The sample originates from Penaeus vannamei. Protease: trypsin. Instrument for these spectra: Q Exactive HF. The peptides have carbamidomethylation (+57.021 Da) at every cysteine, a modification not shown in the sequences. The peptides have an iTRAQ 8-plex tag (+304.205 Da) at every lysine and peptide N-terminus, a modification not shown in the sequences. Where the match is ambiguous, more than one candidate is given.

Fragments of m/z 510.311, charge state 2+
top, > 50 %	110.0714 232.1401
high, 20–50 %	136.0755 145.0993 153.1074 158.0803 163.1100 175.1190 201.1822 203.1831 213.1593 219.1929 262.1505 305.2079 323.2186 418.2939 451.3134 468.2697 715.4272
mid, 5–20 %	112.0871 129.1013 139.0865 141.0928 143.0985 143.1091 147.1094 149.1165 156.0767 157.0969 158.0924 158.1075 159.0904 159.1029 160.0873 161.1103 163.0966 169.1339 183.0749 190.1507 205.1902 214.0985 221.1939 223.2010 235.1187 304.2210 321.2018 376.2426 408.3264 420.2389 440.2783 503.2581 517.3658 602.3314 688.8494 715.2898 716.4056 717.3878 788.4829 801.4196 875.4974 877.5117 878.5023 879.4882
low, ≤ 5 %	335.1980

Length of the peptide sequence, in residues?
Number of residues: 7.

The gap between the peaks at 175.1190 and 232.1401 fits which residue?
Peak-to-peak difference 57.0211; matches glycine (G), residue mass 57.0215.

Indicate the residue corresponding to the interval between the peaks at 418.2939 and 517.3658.
They sit 99.0719 apart, and that matches valine (V) (residue mass 99.0684).

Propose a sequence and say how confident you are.
LVVGDGR - strong

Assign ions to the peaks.
175.1190 [y1 +R] | 232.1401 [y2 +G] | 503.2581 [y5 +VGD] | 602.3314 [y6 +V] | 418.2939 [b1 +L] | 517.3658 [b2 +V] | 788.4829 [b5 +VGD] | 158.0924 [y1-NH3] | 112.0871 [immonium R-NH3]

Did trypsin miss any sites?
It has none.

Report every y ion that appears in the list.
y1, y2, y5 and y6.

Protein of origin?
Protein-L-isoaspartate(D-aspartate) O-methyltransferase (C7M84_003823, A0A3R7MBQ4), residues 138 to 144.